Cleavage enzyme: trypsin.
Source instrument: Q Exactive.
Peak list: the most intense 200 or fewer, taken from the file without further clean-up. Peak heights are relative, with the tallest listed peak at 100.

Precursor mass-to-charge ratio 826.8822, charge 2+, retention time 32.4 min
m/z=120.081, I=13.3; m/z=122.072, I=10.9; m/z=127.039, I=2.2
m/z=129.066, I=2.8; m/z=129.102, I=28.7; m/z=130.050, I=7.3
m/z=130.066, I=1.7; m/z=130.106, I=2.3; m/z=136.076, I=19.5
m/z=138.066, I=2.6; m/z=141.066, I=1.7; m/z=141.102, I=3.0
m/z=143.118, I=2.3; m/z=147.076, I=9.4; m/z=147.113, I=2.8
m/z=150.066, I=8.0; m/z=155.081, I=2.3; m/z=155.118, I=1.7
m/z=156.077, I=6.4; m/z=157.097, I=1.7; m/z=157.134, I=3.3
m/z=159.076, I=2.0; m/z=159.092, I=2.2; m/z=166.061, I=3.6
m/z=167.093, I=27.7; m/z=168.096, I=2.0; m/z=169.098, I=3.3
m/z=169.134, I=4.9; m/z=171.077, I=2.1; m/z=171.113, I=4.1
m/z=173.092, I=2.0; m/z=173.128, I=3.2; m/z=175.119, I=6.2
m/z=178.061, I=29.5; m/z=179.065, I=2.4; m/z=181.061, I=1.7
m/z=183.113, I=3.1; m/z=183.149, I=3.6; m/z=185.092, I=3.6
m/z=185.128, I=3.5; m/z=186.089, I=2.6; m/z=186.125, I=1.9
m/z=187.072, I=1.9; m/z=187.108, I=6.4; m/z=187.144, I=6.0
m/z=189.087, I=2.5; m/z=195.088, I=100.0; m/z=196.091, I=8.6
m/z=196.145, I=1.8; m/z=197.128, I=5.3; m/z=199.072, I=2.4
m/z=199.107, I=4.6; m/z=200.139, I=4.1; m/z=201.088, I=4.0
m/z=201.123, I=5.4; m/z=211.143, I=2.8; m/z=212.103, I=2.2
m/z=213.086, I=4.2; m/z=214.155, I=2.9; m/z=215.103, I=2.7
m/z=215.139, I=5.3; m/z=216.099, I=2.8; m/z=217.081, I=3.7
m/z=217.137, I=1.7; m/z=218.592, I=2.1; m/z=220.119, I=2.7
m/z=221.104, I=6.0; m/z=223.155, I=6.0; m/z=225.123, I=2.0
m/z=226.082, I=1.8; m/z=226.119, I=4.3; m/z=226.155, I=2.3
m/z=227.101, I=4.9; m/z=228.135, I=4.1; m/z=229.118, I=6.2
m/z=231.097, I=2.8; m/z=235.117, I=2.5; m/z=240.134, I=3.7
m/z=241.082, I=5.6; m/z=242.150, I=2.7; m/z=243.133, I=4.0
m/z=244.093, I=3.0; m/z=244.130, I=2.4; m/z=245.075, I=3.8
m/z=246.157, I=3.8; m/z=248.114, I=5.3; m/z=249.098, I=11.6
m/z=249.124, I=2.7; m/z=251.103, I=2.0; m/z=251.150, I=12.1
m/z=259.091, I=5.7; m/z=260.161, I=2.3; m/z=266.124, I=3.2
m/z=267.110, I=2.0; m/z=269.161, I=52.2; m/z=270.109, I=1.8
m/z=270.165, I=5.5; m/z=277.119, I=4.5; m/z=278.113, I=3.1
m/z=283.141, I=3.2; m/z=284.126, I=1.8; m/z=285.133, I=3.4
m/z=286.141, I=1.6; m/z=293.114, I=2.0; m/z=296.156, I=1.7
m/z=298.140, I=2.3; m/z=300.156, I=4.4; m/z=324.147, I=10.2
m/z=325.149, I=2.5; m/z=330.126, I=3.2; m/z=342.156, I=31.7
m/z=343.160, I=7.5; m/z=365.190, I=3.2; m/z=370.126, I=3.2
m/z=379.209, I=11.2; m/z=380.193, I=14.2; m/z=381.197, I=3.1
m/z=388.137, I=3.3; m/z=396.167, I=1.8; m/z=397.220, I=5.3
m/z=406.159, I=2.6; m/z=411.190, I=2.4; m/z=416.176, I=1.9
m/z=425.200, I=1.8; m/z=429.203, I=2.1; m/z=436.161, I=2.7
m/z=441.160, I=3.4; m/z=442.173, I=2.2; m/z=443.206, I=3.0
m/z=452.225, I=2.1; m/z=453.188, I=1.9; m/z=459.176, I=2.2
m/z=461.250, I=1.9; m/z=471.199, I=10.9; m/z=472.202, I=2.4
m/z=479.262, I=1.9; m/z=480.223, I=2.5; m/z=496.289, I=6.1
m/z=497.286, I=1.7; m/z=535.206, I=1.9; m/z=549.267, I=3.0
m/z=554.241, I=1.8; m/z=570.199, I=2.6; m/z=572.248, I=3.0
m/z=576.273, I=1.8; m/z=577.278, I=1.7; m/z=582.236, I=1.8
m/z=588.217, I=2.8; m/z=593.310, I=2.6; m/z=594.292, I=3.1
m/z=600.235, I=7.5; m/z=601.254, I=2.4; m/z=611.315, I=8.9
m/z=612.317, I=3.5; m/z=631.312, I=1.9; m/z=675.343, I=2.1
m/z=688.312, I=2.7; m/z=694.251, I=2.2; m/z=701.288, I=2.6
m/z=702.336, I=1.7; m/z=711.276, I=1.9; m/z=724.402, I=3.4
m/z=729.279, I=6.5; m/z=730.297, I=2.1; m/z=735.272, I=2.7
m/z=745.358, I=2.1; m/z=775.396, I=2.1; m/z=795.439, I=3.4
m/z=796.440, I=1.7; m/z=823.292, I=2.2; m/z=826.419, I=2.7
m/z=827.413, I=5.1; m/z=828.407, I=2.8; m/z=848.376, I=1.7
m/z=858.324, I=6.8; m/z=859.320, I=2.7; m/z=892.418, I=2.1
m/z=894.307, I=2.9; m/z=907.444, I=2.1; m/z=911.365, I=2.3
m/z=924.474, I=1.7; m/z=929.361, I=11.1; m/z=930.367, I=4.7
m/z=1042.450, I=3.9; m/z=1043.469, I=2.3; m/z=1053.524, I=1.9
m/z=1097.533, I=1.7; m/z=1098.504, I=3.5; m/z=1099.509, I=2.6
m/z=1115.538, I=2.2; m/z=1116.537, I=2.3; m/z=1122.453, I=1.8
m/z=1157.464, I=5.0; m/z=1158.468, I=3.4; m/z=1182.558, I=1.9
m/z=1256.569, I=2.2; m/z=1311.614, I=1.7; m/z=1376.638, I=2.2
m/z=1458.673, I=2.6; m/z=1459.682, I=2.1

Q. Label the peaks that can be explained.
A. y2 +HL (269.161), y3 +Q (397.220), y4 +V (496.289), y5 +D (611.315), y6 +I (724.402), y7 +A (795.439), y8 +E (924.474), y9 +E (1053.524), y10 +E (1182.558), y11 +E (1311.614), y12 +F (1458.673), b2 +GH (195.088), b3 +F (342.156), b4 +E (471.199), b5 +E (600.235), b6 +E (729.279), b7 +E (858.324), b8 +A (929.361), b9 +I (1042.450), b10 +D (1157.464), y2-H2O (251.150), y3-H2O (379.209), y3-NH3 (380.193), y4-NH3 (479.262), y5-H2O (593.310), y5-NH3 (594.292), y8-NH3 (907.444), b3-H2O (324.147), b4-H2O (453.188), b5-H2O (582.236), b6-H2O (711.276), b8-H2O (911.365), a2 (167.093), a4 (443.206), a5 (572.248), a6 (701.288), int. AI-CO (157.134), int. EA-CO (173.092), int. AI (185.128), int. DV-CO (187.108), int. VQ-CO (200.139), int. EA (201.088), int. ID-CO (201.123), int. DV (215.103), int. VQ (228.135), int. ID (229.118), int. EE-CO (231.097), int. EE-H2O (241.082), int. FE-CO (249.124), int. EE (259.091), int. QH (266.124), int. FE (277.119), int. HF (285.133), int. AID (300.156), int. DVQ (343.160), int. VQH (365.190), int. EEE-H2O (370.126), int. EEE (388.137), int. FEE (406.159), int. EEEA (459.176), int. DVQH (480.223), int. FEEE (535.206), immonium F (120.081), a2+i (168.096), b2+i (196.091), y2+i (270.165), b3-H2O+i (325.149), y3-NH3+i (381.197), b4+i (472.202), y5+i (612.317), y7+i (796.440), b7+i (859.320), b8+i (930.367), b10+i (1158.468), y12+i (1459.682)

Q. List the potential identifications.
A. GHFEEEEAIDVQHL (confidence 0.99)

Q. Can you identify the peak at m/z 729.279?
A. The peak at m/z 729.279 is assigned to b6, which represents the first 6 residues (GHFEEE), charge 1+.

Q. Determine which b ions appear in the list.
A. b2, b3, b4, b5, b6, b7, b8, b9 and b10.